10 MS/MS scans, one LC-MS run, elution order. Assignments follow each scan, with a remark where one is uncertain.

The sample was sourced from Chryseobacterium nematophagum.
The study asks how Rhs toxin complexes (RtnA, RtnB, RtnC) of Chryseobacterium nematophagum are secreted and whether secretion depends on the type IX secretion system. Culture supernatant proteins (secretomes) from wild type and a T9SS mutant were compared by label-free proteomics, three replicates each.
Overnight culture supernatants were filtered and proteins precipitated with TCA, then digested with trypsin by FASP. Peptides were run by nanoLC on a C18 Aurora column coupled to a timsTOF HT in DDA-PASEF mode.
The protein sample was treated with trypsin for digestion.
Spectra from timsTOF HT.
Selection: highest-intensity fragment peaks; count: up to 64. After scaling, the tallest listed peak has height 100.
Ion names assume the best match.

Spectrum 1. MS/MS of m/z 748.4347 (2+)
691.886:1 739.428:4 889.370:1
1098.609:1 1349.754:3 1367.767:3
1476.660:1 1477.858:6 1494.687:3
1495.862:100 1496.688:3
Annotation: 1495.862 -> p | 739.428 -> p-H2O++ | 1349.754 -> b12 | 691.886 -> y12++ | 1098.609 -> y9
Match: LNAVPRPSKKEEK [90%]
Precursor error: +2.0 ppm
Cleavages seen: 3 of 12
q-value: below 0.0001

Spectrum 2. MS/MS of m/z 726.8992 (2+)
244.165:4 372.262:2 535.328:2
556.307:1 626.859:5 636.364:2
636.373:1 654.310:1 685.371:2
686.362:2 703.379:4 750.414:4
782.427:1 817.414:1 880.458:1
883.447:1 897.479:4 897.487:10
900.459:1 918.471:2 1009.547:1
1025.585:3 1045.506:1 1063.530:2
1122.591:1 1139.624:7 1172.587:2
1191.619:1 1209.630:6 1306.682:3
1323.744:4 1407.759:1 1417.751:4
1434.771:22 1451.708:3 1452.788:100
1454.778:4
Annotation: 1452.788 -> p | 1139.624 -> y9 | 1209.630 -> b10 | 626.859 -> y10++ | 750.414 -> y6 | 703.379 -> b6 | 897.479 -> y7 | 244.165 -> y2 | 1323.744 -> y11 | 1025.585 -> y8 | 1306.682 -> b11 | 918.471 -> b8 | 685.371 -> b6-H2O | 1063.530 -> b9-H2O | 372.262 -> y3 | 535.328 -> y4 | 556.307 -> b5 | 880.458 -> y7-NH3 | 1191.619 -> b10-H2O | 1122.591 -> y9-NH3 | 900.459 -> b8-H2O | 636.373 -> y5
Match: EALNKFNTYKPK [99%]
Precursor error: +4.5 ppm
Cleavages seen: 11 of 11
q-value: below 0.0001

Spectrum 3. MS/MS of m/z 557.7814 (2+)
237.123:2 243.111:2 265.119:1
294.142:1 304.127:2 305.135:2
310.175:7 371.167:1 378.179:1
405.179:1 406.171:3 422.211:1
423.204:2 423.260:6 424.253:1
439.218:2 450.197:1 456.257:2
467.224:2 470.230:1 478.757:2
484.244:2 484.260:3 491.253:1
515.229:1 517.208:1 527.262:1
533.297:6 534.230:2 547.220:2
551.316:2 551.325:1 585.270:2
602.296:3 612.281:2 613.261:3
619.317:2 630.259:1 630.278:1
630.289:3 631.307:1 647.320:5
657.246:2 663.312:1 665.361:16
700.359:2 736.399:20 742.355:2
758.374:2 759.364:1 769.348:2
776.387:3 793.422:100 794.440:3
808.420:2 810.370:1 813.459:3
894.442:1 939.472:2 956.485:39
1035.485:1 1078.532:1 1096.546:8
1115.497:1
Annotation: 793.422 -> y7 | 956.485 -> y8 | 736.399 -> y6 | 665.361 -> y5 | 310.175 -> y2 | 423.260 -> y3 | 406.171 -> int YGAN | 776.387 -> y7-NH3 | 551.316 -> y4 | 243.111 -> int NQ | 547.220 -> b6-NH3 | 237.123 -> int TY-CO | 304.127 -> b3-H2O | 371.167 -> int GANQ | 450.197 -> b5 | 470.230 -> y8-NH3++ | 265.119 -> int TY | 294.142 -> a3
Match: GTYGANQLYK [99%]
Precursor error: +2.5 ppm
Cleavages seen: 7 of 9
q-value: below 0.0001

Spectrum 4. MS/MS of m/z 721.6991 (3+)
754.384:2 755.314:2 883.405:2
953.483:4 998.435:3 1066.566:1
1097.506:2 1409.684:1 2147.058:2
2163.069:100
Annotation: 2163.069 -> p | 953.483 -> b9 | 998.435 -> y7 | 755.314 -> y5 | 754.384 -> b7 | 883.405 -> y6 | 1097.506 -> y8 | 1409.684 -> y11 | 1066.566 -> b10
Match: NTGRPLDQALVDKC[Carbamidomethyl]EYQR [90%]
Precursor error: +10.0 ppm
Cleavages seen: 6 of 17
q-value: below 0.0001
Source protein: Periplasmic beta-glucosidase (bglX, A0A3M7L6Z4)
Residues: 618-635

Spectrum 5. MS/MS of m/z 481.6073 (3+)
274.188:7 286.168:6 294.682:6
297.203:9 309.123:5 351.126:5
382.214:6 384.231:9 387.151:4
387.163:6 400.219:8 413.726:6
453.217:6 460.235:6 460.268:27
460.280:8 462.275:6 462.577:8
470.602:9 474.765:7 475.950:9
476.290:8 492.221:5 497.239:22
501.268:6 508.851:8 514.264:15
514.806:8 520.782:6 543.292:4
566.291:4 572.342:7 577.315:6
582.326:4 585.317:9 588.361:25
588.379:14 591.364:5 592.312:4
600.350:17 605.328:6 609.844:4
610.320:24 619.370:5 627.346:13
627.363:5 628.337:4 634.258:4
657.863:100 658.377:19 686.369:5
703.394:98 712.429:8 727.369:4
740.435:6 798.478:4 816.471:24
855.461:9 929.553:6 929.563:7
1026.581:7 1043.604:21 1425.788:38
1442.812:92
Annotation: 657.863 -> y11++ | 703.394 -> y5 | 1442.812 -> p | 460.268 -> y3 | 588.361 -> y4 | 610.320 -> b6-NH3 | 816.471 -> y6 | 497.239 -> b5-NH3 | 1043.604 -> y8 | 600.350 -> y10++ | 514.264 -> b5 | 627.346 -> b6 | 855.461 -> b8 | 585.317 -> b10++ | 400.219 -> b4 | 274.188 -> y2 | 1026.581 -> y8-NH3 | 382.214 -> b4-H2O | 286.168 -> y4-NH3++ | 294.682 -> y4++ | 740.435 -> b7 | 929.553 -> y7 | 686.369 -> y5-NH3 | 798.478 -> y6-H2O | 543.292 -> int LDKW
Match: KDGVNLLDKWVR [99%]
Precursor error: -2.8 ppm
Cleavages seen: 9 of 11
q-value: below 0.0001

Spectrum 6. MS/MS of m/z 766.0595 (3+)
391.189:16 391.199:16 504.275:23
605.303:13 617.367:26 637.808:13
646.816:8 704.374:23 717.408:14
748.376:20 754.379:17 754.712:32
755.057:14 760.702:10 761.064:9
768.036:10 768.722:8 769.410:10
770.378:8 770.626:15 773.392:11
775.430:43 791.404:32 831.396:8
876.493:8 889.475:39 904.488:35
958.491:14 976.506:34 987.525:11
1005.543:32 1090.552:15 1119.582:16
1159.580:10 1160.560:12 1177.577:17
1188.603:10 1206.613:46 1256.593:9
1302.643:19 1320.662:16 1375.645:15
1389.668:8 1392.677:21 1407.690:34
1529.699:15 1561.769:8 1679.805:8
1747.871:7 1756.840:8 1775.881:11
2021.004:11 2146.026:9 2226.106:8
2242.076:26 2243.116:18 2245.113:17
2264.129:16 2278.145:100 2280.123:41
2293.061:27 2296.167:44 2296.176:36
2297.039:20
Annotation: 1206.613 -> b11 | 2296.167 -> p | 775.430 -> y7 | 889.475 -> y8 | 904.488 -> b8 | 976.506 -> y9 | 1407.690 -> b13 | 1005.543 -> b9 | 791.404 -> b7 | 617.367 -> y5 | 504.275 -> y4 | 704.374 -> b6 | 1392.677 -> y13 | 1302.643 -> b12-H2O | 1177.577 -> y11 | 1119.582 -> b10 | 1320.662 -> b12 | 391.189 -> y3 | 1090.552 -> y10 | 1375.645 -> y13-NH3 | 958.491 -> y9-H2O | 605.303 -> b5 | 637.808 -> y12-NH3++ | 1160.560 -> y11-NH3 | 2021.004 -> b19 | 773.392 -> b7-H2O | 987.525 -> b9-H2O | 1775.881 -> b17-NH3 | 1188.603 -> b11-H2O | 1159.580 -> y11-H2O | 876.493 -> a8 | 1389.668 -> b13-H2O | 831.396 -> b16-H2O++ | 1679.805 -> b16
Match: FRVSDVSLTNSNSNGTLIDTR [99%]
Precursor error: +4.9 ppm
Cleavages seen: 14 of 20
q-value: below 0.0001
Source protein: GEVED domain-containing protein (D1632_14010, A0A3M7L7G9)
Residues: 406-426

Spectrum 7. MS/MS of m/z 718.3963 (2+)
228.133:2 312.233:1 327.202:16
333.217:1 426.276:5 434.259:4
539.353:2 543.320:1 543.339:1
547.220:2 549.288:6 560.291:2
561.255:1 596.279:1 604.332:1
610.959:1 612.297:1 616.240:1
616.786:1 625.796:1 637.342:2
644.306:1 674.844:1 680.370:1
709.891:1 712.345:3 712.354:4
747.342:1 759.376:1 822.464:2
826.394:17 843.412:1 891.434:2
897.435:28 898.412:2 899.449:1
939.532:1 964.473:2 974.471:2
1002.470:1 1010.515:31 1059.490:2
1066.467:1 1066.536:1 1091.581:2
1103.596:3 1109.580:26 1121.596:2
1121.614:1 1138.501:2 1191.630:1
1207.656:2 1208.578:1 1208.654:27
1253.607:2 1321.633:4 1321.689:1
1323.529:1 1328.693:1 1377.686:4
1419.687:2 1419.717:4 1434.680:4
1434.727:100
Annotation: 1010.515 -> y9 | 897.435 -> y8 | 1208.654 -> y11 | 1109.580 -> y10 | 826.394 -> y7 | 327.202 -> b3 | 549.288 -> y5 | 426.276 -> b4 | 434.259 -> y4 | 712.354 -> y6 | 1091.581 -> y10-H2O | 539.353 -> b5 | 228.133 -> b2 | 709.891 -> p-NH3++ | 1191.630 -> y11-NH3 | 333.217 -> y3
Match: NIVVLANYDTSVK [99%]
Precursor error: +4.3 ppm
Cleavages seen: 9 of 12
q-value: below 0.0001

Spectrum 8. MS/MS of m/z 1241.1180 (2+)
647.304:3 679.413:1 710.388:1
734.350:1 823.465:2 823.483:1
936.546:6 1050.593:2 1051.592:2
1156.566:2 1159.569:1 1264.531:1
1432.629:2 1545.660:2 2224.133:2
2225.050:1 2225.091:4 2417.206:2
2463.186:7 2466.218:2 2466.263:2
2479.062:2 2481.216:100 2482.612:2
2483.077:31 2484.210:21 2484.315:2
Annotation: 2481.216 -> p | 936.546 -> b9 | 823.465 -> b8 | 1051.592 -> b10 iso1 | 1050.593 -> b10 | 1545.660 -> y14 | 710.388 -> b7
Match: VASPQLNIINPAAGM[Oxidation]M[Oxidation]VYDTTSR [60%]

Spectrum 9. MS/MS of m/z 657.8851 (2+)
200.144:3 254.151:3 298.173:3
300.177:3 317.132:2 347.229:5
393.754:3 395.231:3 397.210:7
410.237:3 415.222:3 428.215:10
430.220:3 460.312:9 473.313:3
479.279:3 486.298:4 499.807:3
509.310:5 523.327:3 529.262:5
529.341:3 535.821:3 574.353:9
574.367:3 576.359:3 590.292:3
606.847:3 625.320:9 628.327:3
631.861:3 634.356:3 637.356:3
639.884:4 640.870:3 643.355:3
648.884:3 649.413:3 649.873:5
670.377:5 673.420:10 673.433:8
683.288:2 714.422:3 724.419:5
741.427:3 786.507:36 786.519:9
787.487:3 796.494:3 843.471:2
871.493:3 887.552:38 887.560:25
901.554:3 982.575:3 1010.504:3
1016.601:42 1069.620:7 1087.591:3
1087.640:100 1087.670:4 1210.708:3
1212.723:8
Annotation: 1087.640 -> y10 | 1016.601 -> y9 | 887.552 -> y8 | 786.507 -> y7 | 428.215 -> b4 | 673.420 -> y6 | 574.353 -> y5 | 625.320 -> b6-NH3 | 460.312 -> y4 | 1069.620 -> y10-H2O | 347.229 -> y3 | 529.262 -> b5 | 499.807 -> y9-H2O++ | 648.884 -> p-H2O++ | 393.754 -> y7++ | 741.427 -> b7
Match: NLAETLVNLTVK [99%]
Precursor error: +0.1 ppm
Cleavages seen: 8 of 11
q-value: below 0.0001
Source protein: Large ribosomal subunit protein bL12 (rplL, A0A3M7L5P5)
Residues: 6-17

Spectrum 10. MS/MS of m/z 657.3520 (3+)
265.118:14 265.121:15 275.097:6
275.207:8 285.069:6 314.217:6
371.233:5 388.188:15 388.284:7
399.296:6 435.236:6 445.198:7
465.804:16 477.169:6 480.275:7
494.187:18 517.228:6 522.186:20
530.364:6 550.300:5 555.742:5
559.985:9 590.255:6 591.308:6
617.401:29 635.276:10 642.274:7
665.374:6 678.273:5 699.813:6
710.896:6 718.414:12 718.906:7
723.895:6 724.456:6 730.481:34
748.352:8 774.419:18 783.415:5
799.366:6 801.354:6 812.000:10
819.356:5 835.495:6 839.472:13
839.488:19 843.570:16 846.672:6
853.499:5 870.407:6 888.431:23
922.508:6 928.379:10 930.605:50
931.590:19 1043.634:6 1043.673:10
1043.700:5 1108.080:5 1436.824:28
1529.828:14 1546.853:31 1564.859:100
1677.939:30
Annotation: 1564.859 -> y14 | 930.605 -> y9 | 730.481 -> y7 | 1546.853 -> y14-H2O | 1677.939 -> y15 | 617.401 -> y6 | 522.186 -> int EDNY | 774.419 -> y14-NH3++ | 843.570 -> y8 | 465.804 -> y9++ | 388.188 -> b3-H2O | 265.118 -> a2 | 839.472 -> y15++ | 718.414 -> y13++ | 1043.673 -> y10 | 559.985 -> y15+++ | 275.207 -> y2 | 530.364 -> y5 | 275.097 -> b2-H2O | 517.228 -> b4-H2O
Match: EYIEDNYLSLLSAALKK [99%]
Precursor error: -3.4 ppm
Cleavages seen: 10 of 16
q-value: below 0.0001
Source protein: Chromosomal replication initiator protein DnaA (dnaA, A0A3M7TFP9)
Residues: 64-80